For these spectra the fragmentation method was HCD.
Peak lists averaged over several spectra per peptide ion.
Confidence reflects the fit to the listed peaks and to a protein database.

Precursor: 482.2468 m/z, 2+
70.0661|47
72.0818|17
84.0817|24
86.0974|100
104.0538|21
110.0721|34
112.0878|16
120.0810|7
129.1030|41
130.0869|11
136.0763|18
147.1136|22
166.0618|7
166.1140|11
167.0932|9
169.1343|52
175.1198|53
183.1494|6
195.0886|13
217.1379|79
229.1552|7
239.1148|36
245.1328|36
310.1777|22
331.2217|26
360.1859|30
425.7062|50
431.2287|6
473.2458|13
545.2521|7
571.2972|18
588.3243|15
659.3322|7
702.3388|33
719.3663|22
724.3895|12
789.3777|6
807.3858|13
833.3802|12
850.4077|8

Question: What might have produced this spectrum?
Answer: {"IMMGAERR": "99%"}

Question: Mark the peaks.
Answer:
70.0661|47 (unassigned)
72.0818|17 (unassigned)
84.0817|24 (unassigned)
86.0974|100 (immonium L/I)
104.0538|21 (immonium M)
110.0721|34 (unassigned)
112.0878|16 (immonium R-NH3)
120.0810|7 (unassigned)
129.1030|41 (unassigned)
130.0869|11 (unassigned)
136.0763|18 (unassigned)
147.1136|22 (unassigned)
166.0618|7 (unassigned)
166.1140|11 (unassigned)
167.0932|9 (unassigned)
169.1343|52 (unassigned)
175.1198|53 (y1)
183.1494|6 (unassigned)
195.0886|13 (unassigned)
217.1379|79 (a2)
229.1552|7 (unassigned)
239.1148|36 (unassigned)
245.1328|36 (b2)
310.1777|22 (unassigned)
331.2217|26 (y2)
360.1859|30 (y6²⁺)
425.7062|50 (y7²⁺)
431.2287|6 (unassigned)
473.2458|13 (precursor-H2O²⁺)
545.2521|7 (unassigned)
571.2972|18 (y5-NH3)
588.3243|15 (y5)
659.3322|7 (unassigned)
702.3388|33 (y6-NH3)
719.3663|22 (y6)
724.3895|12 (unassigned)
789.3777|6 (b7)
807.3858|13 (unassigned)
833.3802|12 (y7-NH3)
850.4077|8 (y7)